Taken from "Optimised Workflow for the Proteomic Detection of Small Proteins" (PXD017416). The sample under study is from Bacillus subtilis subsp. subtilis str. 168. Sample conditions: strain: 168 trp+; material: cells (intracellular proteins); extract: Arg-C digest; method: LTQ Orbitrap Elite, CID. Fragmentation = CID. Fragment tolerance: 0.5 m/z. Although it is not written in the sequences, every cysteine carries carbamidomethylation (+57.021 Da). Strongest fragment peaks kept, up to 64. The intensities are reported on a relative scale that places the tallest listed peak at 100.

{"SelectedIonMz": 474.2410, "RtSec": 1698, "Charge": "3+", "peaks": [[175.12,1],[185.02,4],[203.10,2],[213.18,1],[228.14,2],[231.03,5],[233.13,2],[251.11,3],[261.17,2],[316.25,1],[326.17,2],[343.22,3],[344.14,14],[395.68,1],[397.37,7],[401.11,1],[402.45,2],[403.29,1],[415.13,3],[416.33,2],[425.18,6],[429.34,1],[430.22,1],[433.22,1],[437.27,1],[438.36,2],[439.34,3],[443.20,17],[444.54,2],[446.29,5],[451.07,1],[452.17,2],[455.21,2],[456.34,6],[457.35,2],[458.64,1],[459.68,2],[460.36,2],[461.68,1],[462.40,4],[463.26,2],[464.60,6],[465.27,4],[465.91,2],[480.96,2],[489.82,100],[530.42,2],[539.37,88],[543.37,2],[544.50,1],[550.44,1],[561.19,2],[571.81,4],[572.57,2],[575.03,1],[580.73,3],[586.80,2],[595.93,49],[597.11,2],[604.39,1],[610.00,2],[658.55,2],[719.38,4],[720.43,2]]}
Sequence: DDLVSTNEKIMR
Estimated confidence: 0.99
Modified residues: none; Monoisotopic mass: 1419.7028 Da; Matched intensity: 71%; Cleavages seen: 4 of 11; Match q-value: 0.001; Residues the ladder does not order: T6-R12
Explained peaks: 203.10 = a2; 231.03 = b2; 326.17 = b3-H2O; 344.14 = b3; 425.18 = b4-H2O; 443.20 = b4; 446.29 = y7++; 489.82 = y8++; 539.37 = y9++; 595.93 = y10++